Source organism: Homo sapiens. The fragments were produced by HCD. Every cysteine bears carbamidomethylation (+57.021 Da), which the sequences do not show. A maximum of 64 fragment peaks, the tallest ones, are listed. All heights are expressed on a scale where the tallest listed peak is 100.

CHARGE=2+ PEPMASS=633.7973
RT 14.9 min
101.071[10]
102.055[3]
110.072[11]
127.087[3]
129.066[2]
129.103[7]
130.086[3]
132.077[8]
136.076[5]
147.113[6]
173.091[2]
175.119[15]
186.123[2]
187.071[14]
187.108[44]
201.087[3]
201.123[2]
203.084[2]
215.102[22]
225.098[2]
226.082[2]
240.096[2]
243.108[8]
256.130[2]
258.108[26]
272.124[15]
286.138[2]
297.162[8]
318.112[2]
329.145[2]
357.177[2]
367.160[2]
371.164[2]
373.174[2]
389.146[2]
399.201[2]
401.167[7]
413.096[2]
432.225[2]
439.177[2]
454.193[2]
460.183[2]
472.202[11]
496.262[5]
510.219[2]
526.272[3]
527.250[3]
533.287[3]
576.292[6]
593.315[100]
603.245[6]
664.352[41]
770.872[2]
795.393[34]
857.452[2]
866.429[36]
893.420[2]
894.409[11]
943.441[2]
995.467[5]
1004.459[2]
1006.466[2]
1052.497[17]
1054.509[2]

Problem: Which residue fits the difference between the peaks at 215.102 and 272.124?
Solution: Measured gap 57.022 versus residue mass 57.021: a match to glycine (G).

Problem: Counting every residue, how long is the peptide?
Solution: 12 residues in total.

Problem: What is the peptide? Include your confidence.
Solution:
1. DVGEAMAPPSHR	very strong

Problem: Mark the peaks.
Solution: 593.315 is y5 | 187.108 is a2 | 664.352 is y6 | 866.429 is y8 | 795.393 is y7 | 258.108 is int. GEA | 215.102 is b2 | 1052.497 is y10 | 175.119 is y1 | 272.124 is b3 | 187.071 is int. GE | 110.072 is imm H | 472.202 is b5 | 401.167 is b4 | 603.245 is b6 | 995.467 is y9 | 496.262 is y4 | 201.087 is int. EA | 102.055 is imm E | 389.146 is int. GEAM | 454.193 is b5-H2O | 240.096 is int. GEA-H2O | 373.174 is a4 | 286.138 is int. VGE | 357.177 is int. VGEA | 225.098 is int. SH | 203.084 is int. AM | 173.091 is int. EA-CO